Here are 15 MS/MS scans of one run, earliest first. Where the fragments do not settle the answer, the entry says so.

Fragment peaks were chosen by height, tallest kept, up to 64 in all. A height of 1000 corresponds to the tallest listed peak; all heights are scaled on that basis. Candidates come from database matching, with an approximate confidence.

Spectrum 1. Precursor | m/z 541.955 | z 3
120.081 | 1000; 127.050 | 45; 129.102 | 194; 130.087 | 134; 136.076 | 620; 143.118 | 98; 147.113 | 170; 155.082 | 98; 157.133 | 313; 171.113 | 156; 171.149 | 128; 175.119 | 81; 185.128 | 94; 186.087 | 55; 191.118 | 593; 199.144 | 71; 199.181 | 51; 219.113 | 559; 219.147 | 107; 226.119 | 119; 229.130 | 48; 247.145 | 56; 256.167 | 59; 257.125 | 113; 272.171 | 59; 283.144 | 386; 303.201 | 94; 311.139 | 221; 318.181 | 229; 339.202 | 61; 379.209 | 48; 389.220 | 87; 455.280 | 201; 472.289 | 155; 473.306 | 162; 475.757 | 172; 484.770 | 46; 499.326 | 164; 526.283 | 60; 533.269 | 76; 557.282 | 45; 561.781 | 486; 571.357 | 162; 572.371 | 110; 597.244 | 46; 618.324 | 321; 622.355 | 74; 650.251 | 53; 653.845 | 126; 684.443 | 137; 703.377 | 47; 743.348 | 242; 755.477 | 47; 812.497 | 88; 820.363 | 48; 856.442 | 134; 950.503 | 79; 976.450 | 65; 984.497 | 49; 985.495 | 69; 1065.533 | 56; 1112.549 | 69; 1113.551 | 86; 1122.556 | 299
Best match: AFVAIGDSN(-17.03)GHVGLGVK (leaning)
Observed mass: 1622.843 Da
Peak labels: imm(F) = 120.081, y1-H2O = 129.102, y1-NH3 = 130.087, internal-VA-CO = 143.118, y1 = 147.113, internal-AI-CO = 157.133, internal-VA = 171.113, internal-AI = 185.128, a2 = 191.118, b2 = 219.113, internal-FV = 247.145, y3 = 303.201, b3 = 318.181, b4 = 389.220, y5 = 473.306, y10++ = 475.757, y11++ = 533.269, y12++ = 561.781, y6 = 572.371, y13++ = 618.324, y14++ = 653.845, y15++ = 703.377, y10 = 950.503, y11 = 1065.533, y12 = 1122.556

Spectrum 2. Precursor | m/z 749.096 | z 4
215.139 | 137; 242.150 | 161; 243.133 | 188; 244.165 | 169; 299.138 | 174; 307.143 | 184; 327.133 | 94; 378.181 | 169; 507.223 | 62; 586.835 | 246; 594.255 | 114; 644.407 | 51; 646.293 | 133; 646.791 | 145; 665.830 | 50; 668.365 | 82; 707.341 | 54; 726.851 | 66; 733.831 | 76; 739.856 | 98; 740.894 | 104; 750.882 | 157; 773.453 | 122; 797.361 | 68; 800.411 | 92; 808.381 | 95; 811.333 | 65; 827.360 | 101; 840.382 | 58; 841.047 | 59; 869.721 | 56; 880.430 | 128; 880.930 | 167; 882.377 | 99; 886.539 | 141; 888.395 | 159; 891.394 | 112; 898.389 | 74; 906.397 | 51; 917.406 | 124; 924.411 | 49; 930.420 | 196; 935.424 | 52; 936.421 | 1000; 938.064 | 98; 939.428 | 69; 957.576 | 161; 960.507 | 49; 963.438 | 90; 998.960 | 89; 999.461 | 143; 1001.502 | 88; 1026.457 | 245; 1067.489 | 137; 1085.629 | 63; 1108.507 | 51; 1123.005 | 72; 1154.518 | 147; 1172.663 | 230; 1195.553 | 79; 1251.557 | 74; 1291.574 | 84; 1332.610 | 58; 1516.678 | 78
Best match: AIGSGSEGAQHALQETYHQSMTLSEAC(+57.02)K as its M+2 isotope (confident)
Molecular formula: C123H195N37O46S2
Backbone bonds with an ion: 18 of 27
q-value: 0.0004
Observed mass: 2992.355 Da (M+2 peak)
Peak labels: internal-TL = 215.139, b3 = 242.150, y2 = 307.143, y3 = 378.181, y4 = 507.223, y5 = 594.255, y11++ = 646.293, y11++ 13C = 646.791, y6 = 707.341, y21+++ = 797.361, y7 = 808.381, y22+++ = 840.382, y24+++ = 888.395, y15-NH3++ = 898.389, y25+++ = 917.406, y26+++ = 936.421, y8 = 939.428, y16++ = 963.438, y17++ = 998.960, y17++ 13C = 999.461, y9 = 1026.457, y18++ = 1067.489, y19-NH3++ = 1123.005, y10 = 1154.518, y21++ = 1195.553, y22-NH3++ = 1251.557, y11 = 1291.574

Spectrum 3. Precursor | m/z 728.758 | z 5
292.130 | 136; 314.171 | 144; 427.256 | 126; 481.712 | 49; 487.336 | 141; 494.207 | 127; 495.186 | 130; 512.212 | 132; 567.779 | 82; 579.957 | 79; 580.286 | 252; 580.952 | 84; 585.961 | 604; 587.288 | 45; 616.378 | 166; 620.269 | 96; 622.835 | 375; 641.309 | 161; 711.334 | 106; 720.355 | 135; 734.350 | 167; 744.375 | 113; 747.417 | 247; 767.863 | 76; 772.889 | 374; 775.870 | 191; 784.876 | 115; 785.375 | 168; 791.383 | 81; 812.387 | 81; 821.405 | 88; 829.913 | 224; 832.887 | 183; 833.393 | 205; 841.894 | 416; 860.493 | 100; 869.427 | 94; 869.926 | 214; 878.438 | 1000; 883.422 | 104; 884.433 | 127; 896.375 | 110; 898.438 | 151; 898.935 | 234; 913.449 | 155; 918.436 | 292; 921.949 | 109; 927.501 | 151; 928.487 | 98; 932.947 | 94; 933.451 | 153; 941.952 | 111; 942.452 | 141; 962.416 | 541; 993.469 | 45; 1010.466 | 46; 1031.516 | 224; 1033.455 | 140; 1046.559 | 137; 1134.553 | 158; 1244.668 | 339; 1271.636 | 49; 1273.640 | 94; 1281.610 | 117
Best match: FNGGGHLNHSIFWTNLSPNGGGEPTGELMEAIKR as its M+2 isotope (fairly confident)
Molecular formula: C160H241N47O49S
Backbone bonds with an ion: 16 of 33
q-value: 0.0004
Observed mass: 3638.754 Da (M+2 peak)
Peak labels: internal-EAI = 314.171, y4 = 487.336, internal-PNGGGE = 512.212, b11++ = 567.779, y17+++ = 585.961, y5 = 616.378, y11++ = 622.835, b12++ = 641.309, b13++ = 734.350, y14++ = 744.375, y6 = 747.417, y15++ = 772.889, b14-H2O++ = 775.870, b14++ = 784.876, b14++ 13C = 785.375, y16-NH3++ = 821.405, y16++ = 829.913, b15-H2O++ = 832.887, b15-H2O++ 13C = 833.393, b15++ = 841.894, y7 = 860.493, y17-H2O++ = 869.427, y17-NH3++ = 869.926, y17++ = 878.438, b16++ = 898.438, b16++ 13C = 898.935, y18-NH3++ = 913.449, y18++ = 921.949, b17-H2O++ = 932.947, b17-H2O++ 13C = 933.451, b17++ = 941.952, b17++ 13C = 942.452, y9 = 1046.559, b11 = 1134.553, y11 = 1244.668, b12 = 1281.610

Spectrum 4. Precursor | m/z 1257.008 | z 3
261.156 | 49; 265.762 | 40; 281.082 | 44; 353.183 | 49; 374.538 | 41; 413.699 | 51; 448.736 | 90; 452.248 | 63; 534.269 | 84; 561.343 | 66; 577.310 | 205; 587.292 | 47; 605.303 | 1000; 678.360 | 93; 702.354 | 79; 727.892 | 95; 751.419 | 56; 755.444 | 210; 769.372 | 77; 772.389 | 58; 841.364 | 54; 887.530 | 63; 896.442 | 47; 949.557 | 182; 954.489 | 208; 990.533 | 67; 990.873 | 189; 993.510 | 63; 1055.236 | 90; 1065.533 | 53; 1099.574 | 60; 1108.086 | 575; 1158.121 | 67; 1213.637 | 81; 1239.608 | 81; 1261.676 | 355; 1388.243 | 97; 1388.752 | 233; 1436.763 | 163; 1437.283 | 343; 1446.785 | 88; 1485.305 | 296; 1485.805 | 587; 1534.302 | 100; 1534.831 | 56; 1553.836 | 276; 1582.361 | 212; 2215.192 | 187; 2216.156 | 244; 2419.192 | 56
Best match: APPGGPGAPPPPPPPAVVPPSAVTTDGKPATAALFSEINK as its M+1 isotope (fairly confident)
Molecular formula: C173H271N43O51
Backbone bonds with an ion: 11 of 39
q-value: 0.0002
Observed mass: 3768.002 Da (M+1 peak)
Peak labels: y2 = 261.156, internal-PPSA = 353.183, y8-H2O++ = 452.248, b7 = 534.269, internal-PPPAVV = 561.343, a8 = 577.310, b8-H2O = 587.292, b8 = 605.303, b9 = 702.354, b12 = 993.510, y22-NH3++ = 1099.574, y22++ = 1108.086, y12 = 1261.676, y28++ = 1388.243, b31++ = 1388.752, y29++ = 1436.763, y14 = 1446.785, y30++ = 1485.305, y30++ 13C = 1485.805, b18 = 1553.836, y32++ = 1582.361, y22 = 2215.192

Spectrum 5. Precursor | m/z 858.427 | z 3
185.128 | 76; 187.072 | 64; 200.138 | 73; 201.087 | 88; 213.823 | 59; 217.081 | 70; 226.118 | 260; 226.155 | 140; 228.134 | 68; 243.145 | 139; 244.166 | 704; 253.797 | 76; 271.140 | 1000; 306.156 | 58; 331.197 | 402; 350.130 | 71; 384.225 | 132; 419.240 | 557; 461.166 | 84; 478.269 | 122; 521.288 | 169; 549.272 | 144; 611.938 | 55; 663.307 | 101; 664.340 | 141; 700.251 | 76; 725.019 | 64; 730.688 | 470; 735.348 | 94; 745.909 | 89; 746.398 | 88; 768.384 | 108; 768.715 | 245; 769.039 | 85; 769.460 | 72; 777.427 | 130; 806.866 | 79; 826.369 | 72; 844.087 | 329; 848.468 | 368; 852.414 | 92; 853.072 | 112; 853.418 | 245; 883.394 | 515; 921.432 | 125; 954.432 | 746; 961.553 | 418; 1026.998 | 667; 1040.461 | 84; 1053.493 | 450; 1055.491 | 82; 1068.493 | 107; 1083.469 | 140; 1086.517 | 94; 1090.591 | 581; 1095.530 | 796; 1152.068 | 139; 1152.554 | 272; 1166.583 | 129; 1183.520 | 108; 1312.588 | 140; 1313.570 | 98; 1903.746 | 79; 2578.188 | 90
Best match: (+43.01)-NIIHGSDSTDSANKEIALWFSPK (leaning)
Observed mass: 2572.259 Da
Peak labels: internal-IA = 185.128, internal-TD = 217.081, y2-H2O = 226.155, a2 = 243.145, y2 = 244.166, b2 = 271.140, y3 = 331.197, b3 = 384.225, y4 = 478.269, b4 = 521.288, y5 = 664.340, y20+++ = 730.688, y13++ = 745.909, y21+++ = 768.384, y21+++ 13C = 768.715, y6 = 777.427, b15++ = 806.866, y7 = 848.468, precursor-H2O+++ = 852.414, y8 = 961.553, y19++ = 1026.998, b10 = 1083.469, y20-H2O++ = 1086.517, y9 = 1090.591, y20++ = 1095.530, y21++ = 1152.068

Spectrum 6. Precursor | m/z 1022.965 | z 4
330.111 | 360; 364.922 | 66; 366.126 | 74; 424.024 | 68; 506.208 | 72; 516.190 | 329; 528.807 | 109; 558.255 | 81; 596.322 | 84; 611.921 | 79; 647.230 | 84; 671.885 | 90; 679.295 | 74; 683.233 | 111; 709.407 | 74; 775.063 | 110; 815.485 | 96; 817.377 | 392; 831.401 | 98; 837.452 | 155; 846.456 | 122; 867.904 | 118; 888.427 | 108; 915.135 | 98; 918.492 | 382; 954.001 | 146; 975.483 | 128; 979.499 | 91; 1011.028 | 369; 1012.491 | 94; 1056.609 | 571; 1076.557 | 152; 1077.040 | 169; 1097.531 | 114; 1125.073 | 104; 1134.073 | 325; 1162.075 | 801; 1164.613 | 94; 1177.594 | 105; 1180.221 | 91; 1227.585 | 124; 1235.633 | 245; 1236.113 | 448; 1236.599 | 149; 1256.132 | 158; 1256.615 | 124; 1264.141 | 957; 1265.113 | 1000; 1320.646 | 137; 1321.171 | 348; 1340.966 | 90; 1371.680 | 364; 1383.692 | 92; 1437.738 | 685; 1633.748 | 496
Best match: EMSWMADSYDMTLGFGNMNAYAC(+57.02)VTGKPIHLGGIHGR as its M+1 isotope (fairly confident)
Molecular formula: C177H267N49O53S5
Backbone bonds with an ion: 13 of 36
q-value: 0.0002
Observed mass: 4087.831 Da (M+1 peak)
Peak labels: b3-H2O = 330.111, internal-DSY = 366.126, b4-H2O = 516.190, y10++ = 528.807, y6 = 596.322, b5-H2O = 647.230, y13++ = 671.885, y7 = 709.407, y22+++ = 775.063, y8 = 846.456, y17++ = 918.492, y18++ = 954.001, y19++ = 1011.028, y10 = 1056.609, y20++ = 1076.557, y21-NH3++ = 1125.073, y22++ = 1162.075, y23++ = 1235.633, y24++ = 1264.141, y25++ = 1320.646

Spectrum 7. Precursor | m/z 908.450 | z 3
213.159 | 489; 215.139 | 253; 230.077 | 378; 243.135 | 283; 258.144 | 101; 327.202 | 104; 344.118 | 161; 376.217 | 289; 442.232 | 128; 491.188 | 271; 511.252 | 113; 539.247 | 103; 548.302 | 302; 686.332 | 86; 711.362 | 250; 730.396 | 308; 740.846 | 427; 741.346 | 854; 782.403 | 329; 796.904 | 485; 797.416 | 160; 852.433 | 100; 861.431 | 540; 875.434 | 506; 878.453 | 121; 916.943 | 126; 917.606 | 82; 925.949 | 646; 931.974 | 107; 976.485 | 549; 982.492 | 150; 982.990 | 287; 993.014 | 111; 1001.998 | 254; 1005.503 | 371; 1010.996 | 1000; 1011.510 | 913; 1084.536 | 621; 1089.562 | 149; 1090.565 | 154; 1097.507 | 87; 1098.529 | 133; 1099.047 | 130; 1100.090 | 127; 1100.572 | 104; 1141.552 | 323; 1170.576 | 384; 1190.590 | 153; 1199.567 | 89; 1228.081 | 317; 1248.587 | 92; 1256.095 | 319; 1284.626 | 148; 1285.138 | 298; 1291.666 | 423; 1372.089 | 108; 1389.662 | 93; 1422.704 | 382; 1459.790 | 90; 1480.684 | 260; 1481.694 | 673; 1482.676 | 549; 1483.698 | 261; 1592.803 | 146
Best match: VINDNFGLEEGLMTTIH(+57.02)AYTATQK (fairly confident)
Molecular formula: C119H187N31O40S
Backbone bonds with an ion: 17 of 23
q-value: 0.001
Observed mass: 2722.328 Da
Peak labels: b2 = 213.159, internal-TI = 215.139, internal-ND = 230.077, internal-LE = 243.135, y2-NH3 = 258.144, b3 = 327.202, internal-NDN = 344.118, y3 = 376.217, b4 = 442.232, internal-NDNF = 491.188, b5-NH3 = 539.247, y5 = 548.302, y6 = 711.362, y7 = 782.403, y14++ = 796.904, y15-H2O++ = 852.433, y15++ = 861.431, y16-H2O++ = 916.943, y16++ = 925.949, y8 = 976.485, y17++ = 982.492, y17++ 13C = 982.990, y18-H2O++ = 1001.998, y18++ = 1010.996, y19++ = 1084.536, y9 = 1089.562, y9 13C = 1090.565, y20++ = 1141.552, y22++ = 1256.095, b12-NH3 = 1284.626, y11 = 1291.666, y12 = 1422.704, y14 = 1592.803

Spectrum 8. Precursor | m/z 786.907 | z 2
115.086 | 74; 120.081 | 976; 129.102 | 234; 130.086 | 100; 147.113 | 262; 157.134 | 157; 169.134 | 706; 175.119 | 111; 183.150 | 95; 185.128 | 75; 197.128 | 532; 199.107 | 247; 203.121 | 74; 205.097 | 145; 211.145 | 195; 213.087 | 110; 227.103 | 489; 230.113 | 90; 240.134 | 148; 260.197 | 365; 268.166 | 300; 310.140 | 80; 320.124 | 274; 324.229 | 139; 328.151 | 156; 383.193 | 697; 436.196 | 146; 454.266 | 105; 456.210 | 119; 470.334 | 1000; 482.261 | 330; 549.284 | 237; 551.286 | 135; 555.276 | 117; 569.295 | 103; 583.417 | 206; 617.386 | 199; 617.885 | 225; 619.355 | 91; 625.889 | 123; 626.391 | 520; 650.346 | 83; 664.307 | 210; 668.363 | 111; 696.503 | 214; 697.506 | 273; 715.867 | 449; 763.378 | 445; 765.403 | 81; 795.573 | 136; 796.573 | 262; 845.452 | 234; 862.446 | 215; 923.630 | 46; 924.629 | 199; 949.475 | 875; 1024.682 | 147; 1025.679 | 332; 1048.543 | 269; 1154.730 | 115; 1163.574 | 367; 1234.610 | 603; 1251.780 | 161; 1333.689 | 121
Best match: (+43.01)-VPVADVSVVDLTC(+57.02)R (leaning)
Observed mass: 1571.799 Da
Peak labels: a1 = 115.086, y1 = 175.119, b2 = 240.134, internal-PVA = 268.166, internal-PVAD = 383.193, y3 = 436.196, internal-PVADV = 482.261, y4 = 549.284, internal-PVADVS = 569.295, y5 = 664.307, y13++ = 715.867, y6 = 763.378, y7 = 862.446, y8 = 949.475, y9 = 1048.543, y10 = 1163.574, y11 = 1234.610, y12 = 1333.689

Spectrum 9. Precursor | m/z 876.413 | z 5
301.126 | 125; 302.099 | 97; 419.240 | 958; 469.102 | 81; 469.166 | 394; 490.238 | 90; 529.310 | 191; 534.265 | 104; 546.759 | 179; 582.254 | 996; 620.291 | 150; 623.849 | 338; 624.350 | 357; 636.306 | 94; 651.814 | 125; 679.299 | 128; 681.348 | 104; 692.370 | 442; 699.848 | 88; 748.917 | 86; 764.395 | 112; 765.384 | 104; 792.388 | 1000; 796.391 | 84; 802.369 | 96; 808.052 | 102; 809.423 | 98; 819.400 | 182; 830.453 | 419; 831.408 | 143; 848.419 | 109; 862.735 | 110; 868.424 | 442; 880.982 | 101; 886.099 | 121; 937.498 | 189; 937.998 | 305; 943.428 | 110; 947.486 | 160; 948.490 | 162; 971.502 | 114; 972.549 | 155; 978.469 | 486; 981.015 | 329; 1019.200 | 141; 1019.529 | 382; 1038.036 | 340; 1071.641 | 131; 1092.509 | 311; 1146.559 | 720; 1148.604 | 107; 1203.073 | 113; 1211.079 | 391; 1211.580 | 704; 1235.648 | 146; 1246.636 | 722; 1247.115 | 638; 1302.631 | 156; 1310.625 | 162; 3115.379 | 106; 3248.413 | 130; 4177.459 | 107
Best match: SHEDLPIWNFDGSSTAQAEGC(+57.02)NSDVYLHPINIFKDPFR as its M+1 isotope (confident)
Molecular formula: C195H282N52O62S
Backbone bonds with an ion: 21 of 37
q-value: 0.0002
Observed mass: 4377.029 Da (M+1 peak)
Peak labels: internal-WN = 301.126, y3 = 419.240, b4 = 469.166, y4 = 534.265, b9++ = 546.759, b5 = 582.254, b10++ = 620.291, y10++ = 623.849, y10++ 13C = 624.350, b6 = 679.299, y11++ = 692.370, y12++ = 748.917, a7 = 764.395, b7 = 792.388, y6 = 809.423, y13++ = 830.453, y21+++ = 831.408, y15++ = 937.498, y15++ 13C = 937.998, b17++ = 943.428, b8 = 978.469, y16++ = 981.015, y8-NH3 = 1019.529, y17++ = 1038.036, b9 = 1092.509, y19++ = 1146.559, y20++ = 1211.079, y20++ 13C = 1211.580, y22++ = 1310.625

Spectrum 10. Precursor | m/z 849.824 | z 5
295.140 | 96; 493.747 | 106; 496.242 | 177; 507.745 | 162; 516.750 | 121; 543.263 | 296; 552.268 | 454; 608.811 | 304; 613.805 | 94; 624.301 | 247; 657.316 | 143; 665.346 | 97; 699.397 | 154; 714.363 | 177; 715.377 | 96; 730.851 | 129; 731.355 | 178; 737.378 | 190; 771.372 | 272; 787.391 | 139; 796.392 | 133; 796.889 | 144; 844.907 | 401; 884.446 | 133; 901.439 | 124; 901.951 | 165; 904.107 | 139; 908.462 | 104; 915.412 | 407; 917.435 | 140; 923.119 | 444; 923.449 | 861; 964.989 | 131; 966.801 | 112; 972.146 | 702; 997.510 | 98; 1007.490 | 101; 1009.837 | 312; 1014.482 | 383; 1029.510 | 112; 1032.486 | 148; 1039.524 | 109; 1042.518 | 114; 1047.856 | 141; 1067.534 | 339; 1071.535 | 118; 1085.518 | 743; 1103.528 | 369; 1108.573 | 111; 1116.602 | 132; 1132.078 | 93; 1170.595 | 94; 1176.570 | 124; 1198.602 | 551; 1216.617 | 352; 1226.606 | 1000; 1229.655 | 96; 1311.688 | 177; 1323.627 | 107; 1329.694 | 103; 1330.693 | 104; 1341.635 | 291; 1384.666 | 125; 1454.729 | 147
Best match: EGAMSRPFGVALLFGGFDEKGPQLFHLDPSGTFIQYDAK as its M+2 isotope (leaning); or EGAMSRPFGVALLFGGFDEKGPQ(+0.98)LFHLDPSGTFIQYDAK as its M+1 isotope (doubtful)
Observed mass: 4244.084 Da (M+2 peak)
Peak labels for the leading candidate: y4 = 496.242, b10-H2O++ = 507.745, b10++ = 516.750, b11-H2O++ = 543.263, b11++ = 552.268, b12++ = 608.811, y11++ = 613.805, y5 = 624.301, b13++ = 665.346, y6 = 737.378, b16-NH3++ = 787.391, y14++ = 796.392, y14++ 13C = 796.889, y7 = 884.446, y24+++ = 904.107, b9-H2O = 915.412, y25+++ = 923.119, y25+++ 13C = 923.449, y26+++ = 972.146, y27+++ = 1009.837, b10-H2O = 1014.482, b10 = 1032.486, y9 = 1042.518, y19++ = 1067.534, b11-H2O = 1085.518, b11 = 1103.528, b12-H2O = 1198.602, b12 = 1216.617, y11 = 1226.606, b13-H2O = 1311.688, y12-H2O = 1323.627, b13 = 1329.694, b13 13C = 1330.693, y12 = 1341.635, y13 = 1454.729

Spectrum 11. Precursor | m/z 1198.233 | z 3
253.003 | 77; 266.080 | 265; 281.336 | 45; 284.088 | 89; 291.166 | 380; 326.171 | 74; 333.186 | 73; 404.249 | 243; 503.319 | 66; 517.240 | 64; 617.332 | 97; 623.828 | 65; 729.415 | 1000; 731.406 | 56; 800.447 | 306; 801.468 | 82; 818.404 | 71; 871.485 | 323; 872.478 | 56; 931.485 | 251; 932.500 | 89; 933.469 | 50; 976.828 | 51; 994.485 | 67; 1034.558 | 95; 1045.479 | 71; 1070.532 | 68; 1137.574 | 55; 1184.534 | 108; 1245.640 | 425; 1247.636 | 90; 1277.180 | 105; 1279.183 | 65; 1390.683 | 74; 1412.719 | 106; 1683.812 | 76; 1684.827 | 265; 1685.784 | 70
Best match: IADFGLSNIMTDGEFLQTSC(+57.02)GSPNYAAPEVISGK as its M+3 isotope (leaning)
Observed mass: 3591.677 Da (M+3 peak)
Peak labels: y3 = 291.166, internal-PEV = 326.171, y4 = 404.249, y5 = 503.319, internal-PNYAA = 517.240, b6 = 617.332, y7 = 729.415, y8 = 800.447, b8 = 818.404, y9 = 871.485, b9 = 931.485, y10 = 1034.558, y12 = 1245.640

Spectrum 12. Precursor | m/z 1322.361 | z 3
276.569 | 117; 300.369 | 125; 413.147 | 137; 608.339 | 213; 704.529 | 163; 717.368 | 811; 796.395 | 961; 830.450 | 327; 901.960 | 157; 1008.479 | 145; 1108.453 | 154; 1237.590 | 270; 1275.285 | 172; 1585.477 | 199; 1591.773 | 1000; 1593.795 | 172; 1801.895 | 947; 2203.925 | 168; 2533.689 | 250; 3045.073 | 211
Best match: ITAADVQTAASAALAAQPTPVAAAPIPGTVYEDIPLSNMR as its M+2 isotope (tentative)
Observed mass: 3964.061 Da (M+2 peak)
Peak labels: y6 = 717.368, y14++ = 796.395, y7 = 830.450, y10 = 1237.590, y14 = 1591.773, y16 = 1801.895

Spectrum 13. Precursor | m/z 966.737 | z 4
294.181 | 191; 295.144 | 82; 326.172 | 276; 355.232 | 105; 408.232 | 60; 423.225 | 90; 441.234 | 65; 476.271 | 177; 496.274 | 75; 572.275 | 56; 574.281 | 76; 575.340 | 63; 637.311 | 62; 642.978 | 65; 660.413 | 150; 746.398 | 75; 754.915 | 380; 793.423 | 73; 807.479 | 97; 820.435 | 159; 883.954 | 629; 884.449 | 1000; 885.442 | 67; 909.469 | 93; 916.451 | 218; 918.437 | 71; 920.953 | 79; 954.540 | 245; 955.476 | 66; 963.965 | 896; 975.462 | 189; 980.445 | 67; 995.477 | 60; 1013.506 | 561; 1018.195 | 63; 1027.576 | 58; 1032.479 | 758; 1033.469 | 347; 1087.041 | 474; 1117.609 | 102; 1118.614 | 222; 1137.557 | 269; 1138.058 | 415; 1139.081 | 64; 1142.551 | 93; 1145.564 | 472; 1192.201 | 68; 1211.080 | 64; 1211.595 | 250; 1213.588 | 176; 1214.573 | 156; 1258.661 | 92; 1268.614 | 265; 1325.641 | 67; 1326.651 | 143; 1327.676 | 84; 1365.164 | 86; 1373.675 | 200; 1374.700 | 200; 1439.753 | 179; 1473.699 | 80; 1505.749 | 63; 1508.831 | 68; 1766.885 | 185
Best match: GKYVVLFFYPLDFTFVC(+57.02)PTEIIAFSDRVDEFK as its M+1 isotope (confident)
Molecular formula: C187H268N38O49S
Backbone bonds with an ion: 20 of 31
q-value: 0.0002
Observed mass: 3862.919 Da (M+1 peak)
Peak labels: y2 = 294.181, internal-FF = 295.144, internal-PLD = 326.172, internal-LFF = 408.232, y3 = 423.225, internal-PTEI = 441.234, y5 = 637.311, y16+++ = 642.978, b6 = 660.413, y6 = 793.423, b7 = 807.479, y15++ = 883.954, y15++ 13C = 884.449, b8 = 954.540, y16++ = 963.965, y8 = 995.477, y17++ = 1013.506, y18++ = 1087.041, b9 = 1117.609, b9 13C = 1118.614, y19++ = 1137.557, y19++ 13C = 1138.058, b19-H2O++ = 1139.081, y9 = 1142.551, y20++ = 1211.080, y10 = 1213.588, y21++ = 1268.614, y11 = 1326.651, y23-NH3++ = 1365.164, y23++ = 1373.675, y12 = 1439.753, y15 = 1766.885

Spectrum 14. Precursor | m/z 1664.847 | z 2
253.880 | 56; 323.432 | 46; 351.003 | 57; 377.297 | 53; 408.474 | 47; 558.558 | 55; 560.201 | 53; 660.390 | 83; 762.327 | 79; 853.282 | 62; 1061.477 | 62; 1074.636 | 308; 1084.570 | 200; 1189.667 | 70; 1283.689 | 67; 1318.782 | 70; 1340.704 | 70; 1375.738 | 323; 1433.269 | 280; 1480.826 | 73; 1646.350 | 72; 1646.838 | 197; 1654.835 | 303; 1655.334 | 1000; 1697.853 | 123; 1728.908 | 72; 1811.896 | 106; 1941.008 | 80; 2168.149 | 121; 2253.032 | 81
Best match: EAFDDAIAVLDN(+0.98)LKDESYKDSTLIMQLLR as its M+1 isotope (fairly confident)
Molecular formula: C146H235N35O51S
Backbone bonds with an ion: 8 of 28
Observed mass: 3327.679 Da (M+1 peak)
Peak labels: b5-H2O = 560.201, y5 = 660.390, b7 = 762.327, y9 = 1074.636, y18++ = 1084.570, y10 = 1189.667, y22++ = 1283.689, y24++ = 1375.738, y25++ = 1433.269, y12 = 1480.826, precursor-H2O++ = 1655.334, y18 = 2168.149

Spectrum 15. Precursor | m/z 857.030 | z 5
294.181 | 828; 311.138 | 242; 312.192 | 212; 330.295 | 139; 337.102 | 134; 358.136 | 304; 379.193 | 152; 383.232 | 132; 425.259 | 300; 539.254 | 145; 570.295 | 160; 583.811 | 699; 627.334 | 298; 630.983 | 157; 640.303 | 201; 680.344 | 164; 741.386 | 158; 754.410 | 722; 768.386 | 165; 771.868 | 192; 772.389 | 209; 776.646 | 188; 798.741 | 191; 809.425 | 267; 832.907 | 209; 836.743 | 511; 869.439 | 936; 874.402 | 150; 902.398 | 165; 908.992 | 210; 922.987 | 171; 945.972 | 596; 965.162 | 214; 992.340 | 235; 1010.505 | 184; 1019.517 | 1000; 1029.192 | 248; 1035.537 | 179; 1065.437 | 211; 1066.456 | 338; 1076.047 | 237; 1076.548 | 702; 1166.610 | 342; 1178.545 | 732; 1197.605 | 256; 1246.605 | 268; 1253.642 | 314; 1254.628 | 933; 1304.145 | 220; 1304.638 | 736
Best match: YFTDLFDYLPLTALVDN(+0.98)QIFC(+57.02)LHGGLSPSIDTLDHIR (doubtful); or YFTDLFDYLPLTALVDNQIFC(+57.02)LHGGLSPSIDTLDHIR as its M+1 isotope (doubtful); or YFTDLFDYLPLTALVDNQ(+0.98)IFC(+57.02)LHGGLSPSIDTLDHIR (doubtful)
Observed mass: 4280.114 Da
Peak labels for the leading candidate: internal-PLT-H2O = 294.181, b2 = 311.138, internal-PLT = 312.192, y3 = 425.259, y10++ = 583.811, y11++ = 627.334, y17+++ = 630.983, b5 = 640.303, y6 = 754.410, y21+++ = 798.741, y15++ = 809.425, y7 = 869.439, b7 = 902.398, y17++ = 945.972, y26+++ = 965.162, y18-H2O++ = 1010.505, y18++ = 1019.517, b8 = 1065.437, y19++ = 1076.047, y10 = 1166.610, b9 = 1178.545, y21++ = 1197.605, y22-NH3++ = 1246.605, y11 = 1253.642, y23++ = 1304.638

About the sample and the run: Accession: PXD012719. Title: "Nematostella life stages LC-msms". The sample was sourced from Nematostella vectensis. Digestion of the proteins employed trypsin. The spectra come from Q Exactive, and fragmentation was by HCD.